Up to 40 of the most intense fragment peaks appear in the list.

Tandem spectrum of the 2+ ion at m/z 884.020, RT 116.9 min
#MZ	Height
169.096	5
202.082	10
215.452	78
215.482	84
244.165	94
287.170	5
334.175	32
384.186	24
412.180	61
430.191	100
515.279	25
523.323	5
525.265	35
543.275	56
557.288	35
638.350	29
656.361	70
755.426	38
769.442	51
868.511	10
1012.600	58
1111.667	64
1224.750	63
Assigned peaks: y2 +PK at 244.17; y10 at 1012.60; y11 +V at 1111.67; y12 +I at 1224.75; b3 +SGG at 202.08; b5 +LD at 430.19; b6 +I at 543.28; b7 +I at 656.36; b8 +V at 755.43; b9 +I at 868.51; b5-H2O at 412.18; b6-H2O at 525.27; b7-H2O at 638.35; a6 at 515.28
Hits:
- SGGLDIIVIDSVAALVPK (highly likely)
Chemical formula: C80H139N19O25
Explained intensity: 69%
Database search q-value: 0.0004
Neutral mass: 1766.025 Da

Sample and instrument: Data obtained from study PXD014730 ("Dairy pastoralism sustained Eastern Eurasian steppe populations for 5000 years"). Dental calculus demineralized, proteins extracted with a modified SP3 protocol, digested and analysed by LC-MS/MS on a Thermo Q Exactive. Experimental condition: organism: Homo sapiens (ancient); material: dental calculus; extract: demineralized, SP3 protein extraction. Protease used: trypsin. Instrument | Q Exactive.